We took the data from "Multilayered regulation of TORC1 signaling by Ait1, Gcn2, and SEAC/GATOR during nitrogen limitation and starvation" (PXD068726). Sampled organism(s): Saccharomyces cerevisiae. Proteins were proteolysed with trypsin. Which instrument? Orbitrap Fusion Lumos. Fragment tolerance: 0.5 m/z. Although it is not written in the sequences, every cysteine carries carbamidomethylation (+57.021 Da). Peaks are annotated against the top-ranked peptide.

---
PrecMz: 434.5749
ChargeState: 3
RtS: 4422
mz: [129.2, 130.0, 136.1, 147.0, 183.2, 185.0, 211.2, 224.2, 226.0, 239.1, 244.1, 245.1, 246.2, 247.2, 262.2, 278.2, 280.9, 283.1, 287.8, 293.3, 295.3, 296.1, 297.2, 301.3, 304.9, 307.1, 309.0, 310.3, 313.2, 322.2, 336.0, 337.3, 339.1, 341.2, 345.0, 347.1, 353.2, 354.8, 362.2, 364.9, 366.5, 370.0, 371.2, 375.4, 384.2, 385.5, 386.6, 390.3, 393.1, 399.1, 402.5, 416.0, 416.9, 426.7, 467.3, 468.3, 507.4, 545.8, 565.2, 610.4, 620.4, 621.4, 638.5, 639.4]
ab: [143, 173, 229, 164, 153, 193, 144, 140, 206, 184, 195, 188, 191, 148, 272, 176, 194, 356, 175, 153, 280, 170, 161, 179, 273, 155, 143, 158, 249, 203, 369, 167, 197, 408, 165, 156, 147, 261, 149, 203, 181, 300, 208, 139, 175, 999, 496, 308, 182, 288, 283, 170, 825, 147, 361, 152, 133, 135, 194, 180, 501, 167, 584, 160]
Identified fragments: 147.0 [y1 +K] | 244.1 [y2 +P] | 565.2 [y5 +PGS(ph)] | 283.1 [y5 2+] | 185.0 [b2 +IA] | 341.2 [b3 +R] | 638.5 [b6 +PLS] | 467.3 [y5-H3PO4] | 313.2 [y3-H3PO4 or a3] | 639.4 [b6 iso1]
Top hit: IARPLSVPGS(ph)PK 0.99
Modifications: phosphorylation on S10; Calculated mass: 1300.6904 Da; Precursor error: +9.5 ppm; Share of listed intensity explained: 19%; Bond coverage: 6 of 11; From protein: Glycogen [starch] synthase isoform 1 (GSY1, P23337); Location: 646-657; Taxon: Saccharomyces cerevisiae; Neutral mass: 1300.703 Da